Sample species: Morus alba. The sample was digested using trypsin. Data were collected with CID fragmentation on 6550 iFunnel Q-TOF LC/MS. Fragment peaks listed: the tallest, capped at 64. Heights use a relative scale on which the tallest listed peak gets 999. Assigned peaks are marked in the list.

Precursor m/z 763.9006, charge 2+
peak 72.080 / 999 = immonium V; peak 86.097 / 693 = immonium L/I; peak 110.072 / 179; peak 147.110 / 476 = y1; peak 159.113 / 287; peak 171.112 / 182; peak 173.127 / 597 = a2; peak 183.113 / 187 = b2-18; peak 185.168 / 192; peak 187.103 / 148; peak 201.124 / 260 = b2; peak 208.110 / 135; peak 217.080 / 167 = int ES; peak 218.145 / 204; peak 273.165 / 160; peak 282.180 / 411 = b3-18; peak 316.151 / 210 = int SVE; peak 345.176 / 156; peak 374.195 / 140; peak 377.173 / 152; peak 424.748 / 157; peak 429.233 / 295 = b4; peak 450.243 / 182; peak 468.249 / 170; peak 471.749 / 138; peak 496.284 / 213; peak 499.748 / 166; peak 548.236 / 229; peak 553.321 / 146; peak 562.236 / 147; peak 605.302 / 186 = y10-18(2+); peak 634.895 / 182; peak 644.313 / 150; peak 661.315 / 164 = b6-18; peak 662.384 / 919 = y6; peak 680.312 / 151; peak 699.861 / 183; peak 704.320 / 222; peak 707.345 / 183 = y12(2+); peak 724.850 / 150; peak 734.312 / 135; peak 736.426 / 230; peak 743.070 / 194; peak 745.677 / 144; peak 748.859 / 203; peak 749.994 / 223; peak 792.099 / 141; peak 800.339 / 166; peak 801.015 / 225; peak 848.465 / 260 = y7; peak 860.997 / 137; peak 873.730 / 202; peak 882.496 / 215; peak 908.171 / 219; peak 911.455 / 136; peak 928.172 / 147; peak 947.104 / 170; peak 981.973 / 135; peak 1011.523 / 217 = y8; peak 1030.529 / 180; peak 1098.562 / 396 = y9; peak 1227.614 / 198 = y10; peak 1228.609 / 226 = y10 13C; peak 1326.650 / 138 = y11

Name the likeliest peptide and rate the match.
LSVESYWPSLFAK
Confidence: 99%
Competing matches: none